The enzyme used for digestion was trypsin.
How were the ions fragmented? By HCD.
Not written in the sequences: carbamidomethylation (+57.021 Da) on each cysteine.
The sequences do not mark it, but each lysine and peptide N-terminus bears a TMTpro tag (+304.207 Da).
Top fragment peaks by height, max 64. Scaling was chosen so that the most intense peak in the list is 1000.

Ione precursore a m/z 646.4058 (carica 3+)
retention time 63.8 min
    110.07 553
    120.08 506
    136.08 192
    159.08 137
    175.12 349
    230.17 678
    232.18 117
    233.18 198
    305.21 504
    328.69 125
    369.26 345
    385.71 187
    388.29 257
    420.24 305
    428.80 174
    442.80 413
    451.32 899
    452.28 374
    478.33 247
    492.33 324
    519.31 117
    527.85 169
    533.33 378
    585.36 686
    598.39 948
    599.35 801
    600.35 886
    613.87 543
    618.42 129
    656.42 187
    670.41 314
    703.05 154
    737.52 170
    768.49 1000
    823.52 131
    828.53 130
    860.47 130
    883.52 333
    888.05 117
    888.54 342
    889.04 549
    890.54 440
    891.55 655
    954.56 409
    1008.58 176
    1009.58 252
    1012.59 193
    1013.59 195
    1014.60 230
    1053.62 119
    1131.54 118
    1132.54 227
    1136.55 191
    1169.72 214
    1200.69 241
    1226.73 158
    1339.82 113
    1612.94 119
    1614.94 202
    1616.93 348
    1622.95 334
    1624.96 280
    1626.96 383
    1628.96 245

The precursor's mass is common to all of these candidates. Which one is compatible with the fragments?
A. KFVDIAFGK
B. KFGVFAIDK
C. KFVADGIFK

Answer C: KFVADGIFK.

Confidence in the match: 99%
Marked peaks: imm F = 120.08, tag ion = 305.21, b1^2 = 369.26, b2^2 = 442.80, y1 = 451.32, b3^2 = 492.33, b4^2 = 527.85, b5^2 = 585.36, y2 = 598.39, b6^2 = 613.87, b7^2 = 670.41, b1 = 737.52, y4 = 768.49, y5 = 883.52, y6 = 954.56, y7 = 1053.62, b5 = 1169.72, y8 = 1200.69, b6 = 1226.73, b7 = 1339.82